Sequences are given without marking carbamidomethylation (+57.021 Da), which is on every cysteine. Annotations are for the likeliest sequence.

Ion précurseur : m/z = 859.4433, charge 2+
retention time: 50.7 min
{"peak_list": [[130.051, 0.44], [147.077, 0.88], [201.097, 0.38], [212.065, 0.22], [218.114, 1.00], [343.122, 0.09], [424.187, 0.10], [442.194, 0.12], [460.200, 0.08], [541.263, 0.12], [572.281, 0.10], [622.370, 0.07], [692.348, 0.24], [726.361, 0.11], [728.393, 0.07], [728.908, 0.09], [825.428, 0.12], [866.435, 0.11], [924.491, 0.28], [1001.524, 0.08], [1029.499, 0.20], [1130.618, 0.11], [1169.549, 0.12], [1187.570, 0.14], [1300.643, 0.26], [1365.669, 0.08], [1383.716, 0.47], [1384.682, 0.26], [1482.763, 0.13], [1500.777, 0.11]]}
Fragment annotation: {"y1": 147.077, "y2": 218.114, "b5": 460.200, "b9": 866.435, "b10": 1029.499, "b12": 1187.570, "b13": 1300.643, "b15": 1500.777, "y1-NH3": 130.051, "b4-H2O": 343.122, "b5-H2O": 442.194, "b6-H2O": 541.263, "b12-H2O": 1169.549, "b14-H2O^2": 692.348, "b15-H2O": 1482.763}
Peptide matches:
1. ESGSVVVAHYTGLTVAQ (90%)
Modified residues: none
Theoretical neutral mass: 1716.8683 Da
Precursor mass error: +2.2 ppm
Bond coverage: 7 of 16
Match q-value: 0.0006
Protein: Large ribosomal subunit protein uL10 (rplJ, P41107)
Position in protein: 19-35
Observed mass: 1716.872 Da
Order taken from the database: E1-V5, V6-H9, T11-G12, T14-V15

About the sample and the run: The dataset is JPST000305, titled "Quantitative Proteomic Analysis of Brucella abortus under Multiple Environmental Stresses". This sample is of Brucella abortus origin. Conditions of this sample: strain: 104-M; material: cells. Proteolysis was carried out with trypsin. Instrument | Q Exactive.